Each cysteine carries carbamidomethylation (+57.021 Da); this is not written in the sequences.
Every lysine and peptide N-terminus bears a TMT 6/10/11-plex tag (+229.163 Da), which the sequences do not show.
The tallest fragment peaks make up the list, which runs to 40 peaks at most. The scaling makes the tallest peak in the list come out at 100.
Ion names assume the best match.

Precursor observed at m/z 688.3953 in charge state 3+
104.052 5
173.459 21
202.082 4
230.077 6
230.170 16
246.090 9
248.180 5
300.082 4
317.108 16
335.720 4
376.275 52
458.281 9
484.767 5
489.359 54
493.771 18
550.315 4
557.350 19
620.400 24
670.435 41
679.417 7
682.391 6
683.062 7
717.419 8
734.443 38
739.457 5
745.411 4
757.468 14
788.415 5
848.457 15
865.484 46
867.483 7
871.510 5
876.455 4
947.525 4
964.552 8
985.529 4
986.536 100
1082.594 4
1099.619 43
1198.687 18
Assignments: imm M = 104.052, SN internal = 202.082, ND internal = 230.077, tag ion = 230.170, MN internal = 246.090, SND internal = 317.108, y1 = 376.275, b2 = 458.281, y2 = 489.359, b3 = 557.350, y3 = 620.400, b4 = 670.435, parent-H2O 3+ = 682.391, y4-NH3 = 717.419, y4 = 734.443, b5-H2O = 739.457, b5 = 757.468, y5-NH3 = 848.457, y5 = 865.484, b6 = 871.510, y6-NH3 = 947.525, y6 = 964.552, b7 = 986.536, b8-NH3 = 1082.594, b8 = 1099.619, b9 = 1198.687
Proposed peptides:
#1 LDVLSNDLVMNMLK, 0.99
PTMs: only the fixed ones
Formula: C85[13C]8H161N19[15N]2O26S2
Precursor error: +3.3 ppm
Matched intensity: 85%
Organism: Homo sapiens

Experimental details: The sample derives from Homo sapiens. Sample details: material: sperm from semen; clinical group: normal. Digest: trypsin. Instrument: Orbitrap Fusion; fragmentation: HCD.